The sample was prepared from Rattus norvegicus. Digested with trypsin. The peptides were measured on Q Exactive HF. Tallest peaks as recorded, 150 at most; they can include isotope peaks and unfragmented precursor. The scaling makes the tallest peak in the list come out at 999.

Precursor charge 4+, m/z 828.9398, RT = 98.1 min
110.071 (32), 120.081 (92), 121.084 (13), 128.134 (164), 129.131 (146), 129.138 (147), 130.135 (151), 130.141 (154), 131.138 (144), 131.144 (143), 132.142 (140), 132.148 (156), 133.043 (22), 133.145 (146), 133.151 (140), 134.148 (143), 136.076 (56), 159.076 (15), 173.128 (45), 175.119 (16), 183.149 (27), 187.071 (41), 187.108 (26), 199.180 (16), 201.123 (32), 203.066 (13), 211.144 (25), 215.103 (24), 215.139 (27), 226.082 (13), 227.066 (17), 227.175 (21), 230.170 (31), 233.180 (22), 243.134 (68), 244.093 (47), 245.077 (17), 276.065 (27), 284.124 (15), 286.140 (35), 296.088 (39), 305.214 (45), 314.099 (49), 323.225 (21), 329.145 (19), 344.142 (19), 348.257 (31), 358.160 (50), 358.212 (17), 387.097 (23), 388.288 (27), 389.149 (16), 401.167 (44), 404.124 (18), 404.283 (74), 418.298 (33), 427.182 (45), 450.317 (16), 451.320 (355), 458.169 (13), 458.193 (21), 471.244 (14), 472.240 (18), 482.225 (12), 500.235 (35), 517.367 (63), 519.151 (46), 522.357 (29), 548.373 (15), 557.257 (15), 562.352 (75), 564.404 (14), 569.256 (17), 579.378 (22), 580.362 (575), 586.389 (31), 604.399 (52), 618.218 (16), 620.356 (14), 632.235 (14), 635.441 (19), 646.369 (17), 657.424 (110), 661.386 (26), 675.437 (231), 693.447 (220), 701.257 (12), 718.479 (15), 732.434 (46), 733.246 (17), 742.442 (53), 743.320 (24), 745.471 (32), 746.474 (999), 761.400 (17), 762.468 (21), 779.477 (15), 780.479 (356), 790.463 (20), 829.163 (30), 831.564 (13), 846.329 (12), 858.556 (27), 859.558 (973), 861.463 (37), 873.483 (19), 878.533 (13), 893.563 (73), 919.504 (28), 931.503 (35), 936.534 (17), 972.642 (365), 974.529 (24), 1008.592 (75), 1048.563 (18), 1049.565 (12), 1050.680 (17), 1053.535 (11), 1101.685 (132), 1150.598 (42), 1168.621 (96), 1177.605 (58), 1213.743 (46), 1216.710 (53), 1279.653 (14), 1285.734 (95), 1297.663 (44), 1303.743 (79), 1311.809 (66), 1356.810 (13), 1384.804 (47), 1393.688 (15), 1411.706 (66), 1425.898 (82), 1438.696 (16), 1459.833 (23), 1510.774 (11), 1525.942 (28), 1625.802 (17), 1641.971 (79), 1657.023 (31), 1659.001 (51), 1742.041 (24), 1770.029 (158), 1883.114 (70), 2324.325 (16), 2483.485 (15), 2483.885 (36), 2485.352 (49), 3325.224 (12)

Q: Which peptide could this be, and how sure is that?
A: [+304.2071]-VISAALLEDSVGEVDVNEC[+57.0215]DLSIEK[+304.2071]
Confidence: confident, 99%
Could also be: none close

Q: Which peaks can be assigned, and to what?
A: 746.474 (b(5)) | 859.558 (b(6)) | 580.362 (y(2)) | 972.642 (b(7)) | 780.479 (y(4)) | 451.320 (y(1)) | 675.437 (b(4)) | 693.447 (y(3)) | 128.134 (reporter ion) | 132.148 (reporter ion) | 130.141 (reporter ion) | 130.135 (reporter ion) | 129.138 (reporter ion) | 133.145 (reporter ion) | 129.131 (reporter ion) | 131.138 (reporter ion) | 131.144 (reporter ion) | 134.148 (reporter ion) | 132.142 (reporter ion) | 133.151 (reporter ion) | 1101.685 (b(8)) | 657.424 (b(4)-H2O) | 1168.621 (y(7)) | 1285.734 (b(10)-H2O) | 1303.743 (b(10)) | 1008.592 (y(6)) | 562.352 (y(2)-H2O) | 404.283 (b(1)) | 893.563 (y(5)) | 243.134 (int(LE)) | 1411.706 (y(9)) | 517.367 (b(2)) | 1216.710 (b(9)) | 604.399 (b(3)) | 358.160 (int(LED)) | 244.093 (int(NE)) | 1384.804 (b(11)-H2O) | 519.151 (int(NEC[+57.0215]D)) | 305.214 (tag ion) | 173.128 (int(IS-CO)) | 1297.663 (y(8)) | 401.167 (int(GEVD)) | 187.071 (int(GE)) | 286.140 (int(VGE)) | 201.123 (int(IS)) | 586.389 (b(3)-H2O) | 276.065 (int(C[+57.0215]D)) | 215.139 (int(LE-CO)) | 187.108 (int(SV)) | 215.103 (int(VD)) | 1459.833 (b(12)) | 133.043 (immonium C(cam)) | 227.175 (int(LL)) | 762.468 (y(4)-H2O) | 329.145 (int(DVN)) | 404.124 (int(NEC[+57.0215])) | 1625.802 (y(11)) | 245.077 (int(ED)) | 227.066 (int(ED-H2O)) | 389.149 (int(C[+57.0215]DL)) | 199.180 (int(LL-CO)) | 159.076 (int(SA)) | 1393.688 (y(9)-H2O) | 718.479 (a(5)) | 1279.653 (y(8)-H2O) | 471.244 (int(LLED)) | 831.564 (a(6)) | 226.082 (int(NE-H2O)) | 203.066 (int(DS)) | 1510.774 (y(10))

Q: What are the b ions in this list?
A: b1, b2, b3, b4, b5, b6, b7, b8, b9, b10 and b12.

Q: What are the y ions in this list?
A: y1, y2, y3, y4, y5, y6, y7, y8, y9, y10 and y11.

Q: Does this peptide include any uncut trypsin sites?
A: None present.

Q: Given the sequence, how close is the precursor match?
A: The calculated m/z equals 828.9399; accordingly, the error equals -0.1 ppm.